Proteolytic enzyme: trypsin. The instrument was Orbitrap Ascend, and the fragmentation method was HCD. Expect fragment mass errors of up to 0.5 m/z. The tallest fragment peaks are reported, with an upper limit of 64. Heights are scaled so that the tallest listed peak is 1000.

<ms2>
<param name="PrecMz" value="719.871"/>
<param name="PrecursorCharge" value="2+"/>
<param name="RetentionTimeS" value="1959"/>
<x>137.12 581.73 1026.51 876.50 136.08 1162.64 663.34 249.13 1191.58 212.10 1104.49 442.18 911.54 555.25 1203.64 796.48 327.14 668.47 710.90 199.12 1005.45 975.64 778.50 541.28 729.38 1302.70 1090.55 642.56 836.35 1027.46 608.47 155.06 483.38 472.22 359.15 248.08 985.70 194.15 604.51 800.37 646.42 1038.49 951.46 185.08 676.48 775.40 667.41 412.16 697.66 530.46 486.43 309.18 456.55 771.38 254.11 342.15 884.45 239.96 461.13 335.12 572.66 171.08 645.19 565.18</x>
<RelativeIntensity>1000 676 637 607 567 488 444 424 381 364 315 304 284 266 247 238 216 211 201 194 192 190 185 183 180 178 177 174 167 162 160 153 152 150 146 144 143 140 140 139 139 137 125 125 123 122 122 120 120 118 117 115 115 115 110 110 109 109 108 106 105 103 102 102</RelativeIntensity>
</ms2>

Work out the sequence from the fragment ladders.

The precursor is at m/z 719.871, its charge is 2+, and its neutral mass is 1437.727 Da.

y series, read from the C-terminus, beginning at water plus a proton (19.018):
y? 155.06: +136.04 = a gap of unknown composition
y? 212.10: +57.04 = G
y? 327.14: +115.04 = D
y? 442.18: +115.04 = D
y? 555.25: +113.07 = L/I
y? 668.47: +113.22 = L/I
y? 796.48: +128.01 = K/Q
y? 911.54: +115.06 = D
y? 1026.51: +114.97 = D
y? 1162.64: +136.13 = a gap of unknown composition
Beyond the last y ion, up to the whole peptide (MH+): 276.09 = a mass that would fit E + F, or E + M(+15.99), or L/I + Y

Reading the b ions from the N-terminus, with a proton (1.007) as the start:
b? 771.38: +770.37 = a gap of unknown composition
b? 884.45: +113.07 = L/I

Putting the steps together: [276.09][136.13]DD(K/Q)LLDDG[136.04]. This is not a full sequence. L stands for leucine or isoleucine, which have the same mass.

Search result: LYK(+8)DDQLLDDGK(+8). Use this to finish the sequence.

Gap 276.09 -> LY (276.147)
Gap 136.13 -> K(+8) (136.109)
Gap 136.04 -> K(+8) (136.109)
Peptide mass: 1437.732 Da (calculated).

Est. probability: 0.99
Annotated peaks: 136.08 -> imm(Y) | 137.12 -> y1-18 | 155.06 -> y1 | 194.15 -> y2-18 | 212.10 -> y2 | 249.13 -> a2 | 309.18 -> y3-18 | 327.14 -> y3 | 442.18 -> y4 | 456.55 -> y8(2+) | 555.25 -> y5 | 581.73 -> y10(2+) | 663.34 -> y11(2+) | 668.47 -> y6 | 710.90 -> precursor-18(2+) | 771.38 -> b6 | 778.50 -> y7-18 | 796.48 -> y7 | 884.45 -> b7 | 911.54 -> y8 | 1026.51 -> y9 | 1027.46 -> y9 M+1 | 1162.64 -> y10